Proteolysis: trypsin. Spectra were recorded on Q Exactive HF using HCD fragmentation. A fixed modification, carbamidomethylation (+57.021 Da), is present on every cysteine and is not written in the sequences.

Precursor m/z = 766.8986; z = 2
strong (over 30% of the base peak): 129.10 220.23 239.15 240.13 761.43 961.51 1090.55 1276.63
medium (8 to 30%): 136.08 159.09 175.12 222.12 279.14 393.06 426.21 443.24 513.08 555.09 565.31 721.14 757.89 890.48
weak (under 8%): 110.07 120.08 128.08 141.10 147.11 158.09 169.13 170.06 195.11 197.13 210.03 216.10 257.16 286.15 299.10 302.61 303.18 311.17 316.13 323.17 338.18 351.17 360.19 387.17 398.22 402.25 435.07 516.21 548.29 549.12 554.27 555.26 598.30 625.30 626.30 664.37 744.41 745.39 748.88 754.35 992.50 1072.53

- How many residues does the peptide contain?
  Residue count: 12.

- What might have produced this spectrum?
  QKWEAEPVYVQR
Chance of being right: 99%

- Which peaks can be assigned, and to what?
  761.43: y6; 1276.63: y10; 239.15: b2-H2O; 961.51: y8; 1090.55: y9; 240.13: b2-NH3; 890.48: y7; 175.12: y1; 757.89: parent-H2O 2+; 159.09: imm. W; 136.08: imm. Y; 443.24: b3; 565.31: y4; 426.21: b3-NH3; 316.13: WE internal; 754.35: b6-H2O; 402.25: y3; 555.26: b4-NH3; 1072.53: y9-H2O; 360.19: PVY internal; 387.17: WEA internal; 626.30: b5-NH3; 257.16: b2; 554.27: b4-H2O; 197.13: PV internal; 303.18: y2; 744.41: y6-NH3; 286.15: y2-NH3; 169.13: PV-CO internal; 625.30: b5-H2O; 548.29: y4-NH3; 158.09: y1-NH3; 516.21: WEAE internal

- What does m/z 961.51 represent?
  mz=961.51; ion=y8; description=the last 8 residues (AEPVYVQR), charge 1+

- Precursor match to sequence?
  The calculated value is m/z 766.8964, and the resulting error is +2.8 ppm.